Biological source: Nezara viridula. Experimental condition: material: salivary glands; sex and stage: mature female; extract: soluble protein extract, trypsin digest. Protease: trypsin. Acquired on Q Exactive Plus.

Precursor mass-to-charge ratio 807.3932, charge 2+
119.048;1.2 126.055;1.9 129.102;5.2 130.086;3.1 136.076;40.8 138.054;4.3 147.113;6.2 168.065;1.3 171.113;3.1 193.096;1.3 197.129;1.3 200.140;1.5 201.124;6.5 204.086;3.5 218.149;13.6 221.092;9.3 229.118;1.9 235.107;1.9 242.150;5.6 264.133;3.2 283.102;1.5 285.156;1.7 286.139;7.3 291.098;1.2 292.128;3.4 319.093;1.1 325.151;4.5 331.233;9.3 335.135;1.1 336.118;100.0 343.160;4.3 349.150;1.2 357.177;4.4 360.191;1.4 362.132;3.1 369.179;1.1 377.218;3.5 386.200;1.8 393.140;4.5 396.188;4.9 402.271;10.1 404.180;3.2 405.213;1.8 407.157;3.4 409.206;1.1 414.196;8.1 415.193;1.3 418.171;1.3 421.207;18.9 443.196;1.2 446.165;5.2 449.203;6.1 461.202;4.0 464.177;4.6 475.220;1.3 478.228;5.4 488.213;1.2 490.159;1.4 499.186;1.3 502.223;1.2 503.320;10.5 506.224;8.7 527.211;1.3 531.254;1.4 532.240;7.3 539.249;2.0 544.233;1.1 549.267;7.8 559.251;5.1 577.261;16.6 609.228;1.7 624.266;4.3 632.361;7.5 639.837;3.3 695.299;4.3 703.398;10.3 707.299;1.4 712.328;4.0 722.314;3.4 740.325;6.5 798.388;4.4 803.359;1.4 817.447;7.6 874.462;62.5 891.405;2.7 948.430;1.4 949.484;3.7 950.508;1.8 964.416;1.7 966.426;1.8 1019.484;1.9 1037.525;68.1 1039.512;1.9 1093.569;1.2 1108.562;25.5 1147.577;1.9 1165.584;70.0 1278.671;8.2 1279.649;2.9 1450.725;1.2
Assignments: 147.113 y1, 218.149 y2, 331.233 y3, 402.271 y4, 503.320 y5, 632.361 y6, 703.398 y7, 817.447 y8, 874.462 y9, 1037.525 y10, 1108.562 y11, 1165.584 y12, 1278.671 y13, 639.837 y13^2, 1450.725 y15, 221.092 b2, 336.118 b3, 449.203 b4, 506.224 b5, 577.261 b6, 740.325 b7, 129.102 y1-18, 130.086 y1-17, 200.140 y2-18, 201.124 y2-17, 1147.577 y12-18, 488.213 b5-18, 559.251 b6-18, 722.314 b7-18, 964.416 b10-18, 193.096 a2, 421.207 a4, 478.228 a5, 549.267 a6, 712.328 a7, 798.388 prec-18^2, 171.113 int(LG), 229.118 int(DL), 235.107 int(AY), 242.150 int(LGA), 286.139 int(GDL), 292.128 int(GAY), 335.135 int(YGN), 343.160 int(GDLG), 349.150 int(GAYG), 357.177 int(DLGA), 405.213 int(LGAY), 136.076 immonium Y
Ranking:
- YGDLGAYGNAETALAK - 99%
Theoretical neutral mass: 1612.7733 Da; Intensity explained: 82%; Taxon: Nezara viridula; Stretches of unproven order: none